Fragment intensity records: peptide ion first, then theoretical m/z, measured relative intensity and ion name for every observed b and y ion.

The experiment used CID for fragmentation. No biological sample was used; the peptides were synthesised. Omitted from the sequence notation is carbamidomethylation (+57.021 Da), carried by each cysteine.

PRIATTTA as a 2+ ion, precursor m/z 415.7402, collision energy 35
191.103 423 y2
254.161 115 b2
270.169 58 b5++
292.150 115 y3
320.692 38 b6++
367.245 58 b3
371.216 999 b7++
393.198 173 y4
438.282 269 b4
539.330 423 b5
577.319 96 y6
640.378 826 b6
741.425 211 b7

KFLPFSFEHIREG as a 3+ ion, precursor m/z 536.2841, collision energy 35
181.095 30 y3++
276.171 30 b2
306.167 90 y5++
361.183 110 y3
370.688 70 y6++
389.255 60 b3
434.242 20 b7++
444.222 60 y7++
474.267 140 y4
486.307 50 b4
487.738 90 y8++
498.763 10 b8++
561.272 80 y9++
567.293 100 b9++
609.799 759 y10++
611.326 190 y5
623.835 30 b10++
633.376 30 b5
666.341 500 y11++
701.885 20 b11++
720.408 40 b6
739.875 599 y12++
740.369 999 y6
867.476 20 b7
887.437 30 y7
974.469 70 y8
996.519 20 b8
1121.537 20 y9
1218.590 40 y10

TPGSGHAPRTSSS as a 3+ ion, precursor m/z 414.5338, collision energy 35
199.108 40 b2
269.124 130 b6++
304.643 90 b7++
317.661 60 y6++
353.180 50 y7++
381.162 999 y4
400.183 30 b5
450.220 20 y9++
493.736 30 y10++
522.247 679 y11++
525.260 10 b11++
537.242 50 b6
568.776 100 b12++
570.773 430 y12++
608.279 10 b7
634.315 220 y6
705.331 40 b8

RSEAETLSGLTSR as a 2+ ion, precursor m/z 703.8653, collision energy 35
244.140 105 b2
373.183 368 b3
444.220 158 b4
476.283 105 y4
533.304 210 y5
573.263 841 b5
620.336 263 y6
625.815 210 y12++
674.310 473 b6
733.420 210 y7
787.394 368 b7
834.468 999 y8
874.427 315 b8
931.448 421 b9
963.511 210 y9
1034.548 946 y10
1044.532 579 b10
1145.580 315 b11
1163.590 263 y11
1232.612 368 b12
1250.622 789 y12

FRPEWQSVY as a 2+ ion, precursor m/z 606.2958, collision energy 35
182.081 30 y1
281.150 30 y2
304.177 90 b2
368.182 20 y3
422.709 20 b6++
466.225 40 b7++
496.240 30 y4
515.759 999 b8++
530.272 30 b4
682.320 20 y5
716.352 50 b5
844.410 100 b6
908.415 130 y7
931.442 70 b7
1030.510 150 b8

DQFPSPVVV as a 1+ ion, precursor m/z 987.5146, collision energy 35
391.161 20 b3
413.276 130 y4
575.246 30 b5
597.361 699 y6
744.429 260 y7
771.367 609 b7
870.436 999 b8

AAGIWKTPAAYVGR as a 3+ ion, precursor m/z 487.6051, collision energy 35
143.081 40 b2
200.103 60 b3
232.140 90 y2
247.640 60 y4++
283.158 60 y5++
313.187 250 b4
314.184 40 b6++
331.209 190 y3
364.708 20 b7++
367.203 300 y7++
413.235 40 b8++
417.727 40 y8++
448.753 180 b9++
481.775 20 y9++
494.272 220 y4
499.266 50 b5
565.309 320 y5
574.814 919 y10++
615.338 50 b12++
627.361 20 b6
631.356 90 y11++
636.346 50 y6
659.867 999 y12++
695.385 30 y13++
728.409 110 b7
733.399 60 y7
825.462 10 b8
834.447 20 y8
896.499 40 b9
967.536 40 b10

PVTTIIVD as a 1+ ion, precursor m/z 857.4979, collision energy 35
298.176 90 b3
399.224 70 b4
459.281 30 y4
512.308 450 b5
625.392 999 b6
661.377 30 y6
724.460 629 b7
760.445 50 y7

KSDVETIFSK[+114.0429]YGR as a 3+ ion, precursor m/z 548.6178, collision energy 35
175.119 30 y1
198.106 20 y3++
215.618 20 b4++
216.134 10 b2
232.140 160 y2
319.174 60 y4++
330.664 70 b6++
331.161 30 b3
362.690 360 y5++
387.206 30 b7++
395.204 789 y3
430.230 180 b4
436.225 999 y6++
460.740 40 b8++
492.767 110 y7++
504.256 70 b9++
543.291 30 y8++
559.272 90 b5
607.812 260 y9++
625.325 130 b10++
637.342 320 y4
657.346 50 y10++
660.320 370 b6
706.856 100 b11++
714.859 60 y11++
724.374 719 y5
735.367 40 b12++
758.376 480 y12++
773.404 849 b7
871.442 569 y6
920.472 240 b8
984.526 20 y7
1007.504 50 b9
1085.574 10 y8

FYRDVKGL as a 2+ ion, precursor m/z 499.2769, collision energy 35
189.123 160 y2
311.139 50 b2
317.218 120 y3
344.211 20 y6++
405.219 729 b6++
416.287 709 y4
425.743 360 y7++
433.730 659 b7++
467.240 90 b3
531.314 20 y5
582.267 999 b4
681.336 829 b5
687.415 90 y6
809.430 549 b6
850.478 20 y7
866.452 20 b7